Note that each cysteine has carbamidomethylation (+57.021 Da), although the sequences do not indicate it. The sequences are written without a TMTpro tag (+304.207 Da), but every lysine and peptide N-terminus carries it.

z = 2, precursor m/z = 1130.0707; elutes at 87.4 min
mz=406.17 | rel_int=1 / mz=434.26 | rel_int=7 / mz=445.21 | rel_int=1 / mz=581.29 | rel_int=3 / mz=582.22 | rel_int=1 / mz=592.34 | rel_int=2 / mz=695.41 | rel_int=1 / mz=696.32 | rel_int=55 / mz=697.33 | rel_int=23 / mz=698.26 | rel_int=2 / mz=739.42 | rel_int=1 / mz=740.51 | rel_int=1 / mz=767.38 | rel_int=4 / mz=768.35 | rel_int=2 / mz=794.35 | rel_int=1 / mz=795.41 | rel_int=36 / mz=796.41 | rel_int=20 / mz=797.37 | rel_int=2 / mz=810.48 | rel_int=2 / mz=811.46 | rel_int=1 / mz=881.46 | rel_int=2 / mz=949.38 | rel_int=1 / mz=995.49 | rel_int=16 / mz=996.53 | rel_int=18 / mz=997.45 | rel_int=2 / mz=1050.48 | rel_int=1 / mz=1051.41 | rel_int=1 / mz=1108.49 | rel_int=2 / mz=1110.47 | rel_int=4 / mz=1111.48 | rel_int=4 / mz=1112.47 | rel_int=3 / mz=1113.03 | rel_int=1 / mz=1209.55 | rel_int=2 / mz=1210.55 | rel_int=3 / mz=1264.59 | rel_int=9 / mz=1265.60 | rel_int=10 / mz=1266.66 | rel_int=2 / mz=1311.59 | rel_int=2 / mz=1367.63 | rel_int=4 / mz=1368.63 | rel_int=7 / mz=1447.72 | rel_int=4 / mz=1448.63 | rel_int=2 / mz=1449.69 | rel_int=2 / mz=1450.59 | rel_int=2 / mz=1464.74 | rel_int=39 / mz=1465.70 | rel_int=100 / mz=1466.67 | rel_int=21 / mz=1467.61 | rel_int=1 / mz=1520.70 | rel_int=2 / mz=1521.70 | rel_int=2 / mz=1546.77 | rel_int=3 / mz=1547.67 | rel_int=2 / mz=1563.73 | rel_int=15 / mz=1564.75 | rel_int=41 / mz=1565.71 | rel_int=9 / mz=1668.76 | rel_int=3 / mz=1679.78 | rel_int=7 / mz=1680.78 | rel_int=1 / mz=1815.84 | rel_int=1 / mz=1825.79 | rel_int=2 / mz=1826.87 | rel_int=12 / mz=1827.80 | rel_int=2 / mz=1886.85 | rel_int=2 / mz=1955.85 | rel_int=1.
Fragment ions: 434.26: b1; 445.21: y5; 581.29: b2; 582.22: b2 iso1; 592.34: y6; 696.32: b3; 697.33: b3 iso1; 739.42: y7; 767.38: a4; 795.41: b4; 796.41: b4 iso1; 810.48: y8; 811.46: y8 iso1; 995.49: y10; 1050.48: b7; 1110.47: y11; 1209.55: y12; 1264.59: b9; 1367.63: y14; 1447.72: y15-NH3; 1448.63: y15-NH3 iso1; 1464.74: y15; 1520.70: b12; 1546.77: y16-NH3; 1547.67: y16-NH3 iso1; 1563.73: y16; 1825.79: y18
Proposed peptide: EFDVPGTVDNAAFFAGAAR, probability 0.99
Molecular formula: C96[13C]7H152N24[15N]2O31; Theoretical neutral mass: 2258.1292 Da; Backbone bonds with an ion: 12 of 18; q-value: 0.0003; Protein match: 4-aminobutyraldehyde dehydrogenase (KY5_5822, A0A291QGB6); Protein positions: 109-127; Residues the ladder does not order: G6-T7, N10-A11, A15-R19

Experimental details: Taxonomy: Streptomyces formicae. Recorded for this sample: material: whole-cell biomass; medium: SFM agar; time: 5 days growth. Digestion was done with trypsin. The measurements used Orbitrap Eclipse as the mass spectrometer and CID for fragmentation. Fragment masses are of low resolution, good to about 0.5 m/z.